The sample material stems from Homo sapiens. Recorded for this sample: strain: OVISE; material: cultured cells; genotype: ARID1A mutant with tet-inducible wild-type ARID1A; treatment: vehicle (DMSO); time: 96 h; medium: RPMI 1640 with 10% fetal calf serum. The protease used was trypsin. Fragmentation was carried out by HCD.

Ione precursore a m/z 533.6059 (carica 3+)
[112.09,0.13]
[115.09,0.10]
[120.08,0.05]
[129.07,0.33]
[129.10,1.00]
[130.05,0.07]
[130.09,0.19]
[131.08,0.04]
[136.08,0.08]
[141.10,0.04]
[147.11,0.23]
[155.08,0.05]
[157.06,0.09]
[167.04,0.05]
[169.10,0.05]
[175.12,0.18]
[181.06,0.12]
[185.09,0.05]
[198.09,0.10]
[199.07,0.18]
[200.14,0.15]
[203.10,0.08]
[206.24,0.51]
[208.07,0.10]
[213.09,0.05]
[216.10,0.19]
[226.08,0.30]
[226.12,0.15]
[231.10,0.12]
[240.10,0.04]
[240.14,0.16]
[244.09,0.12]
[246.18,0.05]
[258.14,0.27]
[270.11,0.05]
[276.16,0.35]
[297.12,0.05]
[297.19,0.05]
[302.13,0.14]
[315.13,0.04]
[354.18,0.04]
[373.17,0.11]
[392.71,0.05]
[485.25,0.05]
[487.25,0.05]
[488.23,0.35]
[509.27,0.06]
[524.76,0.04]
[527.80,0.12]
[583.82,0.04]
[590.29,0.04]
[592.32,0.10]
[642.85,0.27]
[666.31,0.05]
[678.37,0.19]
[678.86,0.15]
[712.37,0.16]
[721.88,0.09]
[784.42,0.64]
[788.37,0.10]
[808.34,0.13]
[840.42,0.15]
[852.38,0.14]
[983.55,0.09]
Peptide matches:
  (ac)-NSATEAAKPAKPDEK: 0.99
Formula: C67H111N19O26; Mass error: +0.7 ppm; Explained intensity: 64%; Bond coverage: 10 of 14; Taxon: Homo sapiens
Marked peaks: a1 (129.07), y1-H2O (129.10), y1-NH3 (130.09), PA-CO internal (141.10), y1 (147.11), b1 (157.06), PA internal (169.10), PD-CO internal (185.09), AK internal (200.14), TE-CO internal (203.10), PD internal (213.09), a2 (216.10), b2-H2O (226.08), TE internal (231.10), b2 (244.09), y2-H2O (258.14), y2 (276.16), b3-H2O (297.12), AKP internal (297.19), ATE internal (302.13), b3 (315.13), y3-H2O (373.17), y7 2+ (392.71), y4 (488.23), PAKPD internal (509.27), y10 2+ (527.80), y11 2+ (592.32), y12 2+ (642.85), y13 2+ (678.37), y14 2+ (721.88), y7 (784.42), y9 (983.55)